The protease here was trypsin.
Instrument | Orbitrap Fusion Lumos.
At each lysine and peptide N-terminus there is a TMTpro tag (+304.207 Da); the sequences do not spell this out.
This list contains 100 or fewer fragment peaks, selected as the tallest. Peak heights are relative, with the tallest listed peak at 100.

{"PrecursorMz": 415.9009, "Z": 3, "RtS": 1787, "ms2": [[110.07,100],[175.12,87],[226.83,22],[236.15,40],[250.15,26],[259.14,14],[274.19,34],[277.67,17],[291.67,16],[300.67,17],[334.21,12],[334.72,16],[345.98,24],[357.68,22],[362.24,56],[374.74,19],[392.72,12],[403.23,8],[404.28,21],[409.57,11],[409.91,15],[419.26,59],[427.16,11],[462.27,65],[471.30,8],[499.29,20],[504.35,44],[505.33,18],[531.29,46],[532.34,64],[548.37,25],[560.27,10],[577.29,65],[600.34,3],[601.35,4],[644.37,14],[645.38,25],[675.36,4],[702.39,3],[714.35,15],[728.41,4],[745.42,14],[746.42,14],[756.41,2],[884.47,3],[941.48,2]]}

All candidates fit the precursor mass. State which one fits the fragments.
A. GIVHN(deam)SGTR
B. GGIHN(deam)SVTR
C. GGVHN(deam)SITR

B. Matched b and y ions: 3 for A, 9 for B and 4 for C.

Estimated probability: 99%
Matched peaks:
110.07: H immonium
175.12: y1+
259.14: y2-NH3+
357.68: y6++
362.24: b1+
392.72: b5++
419.26: b2+
462.27: y4+
504.35: a3+
532.34: b3+
560.27: y5-NH3+
577.29: y5+
714.35: y6+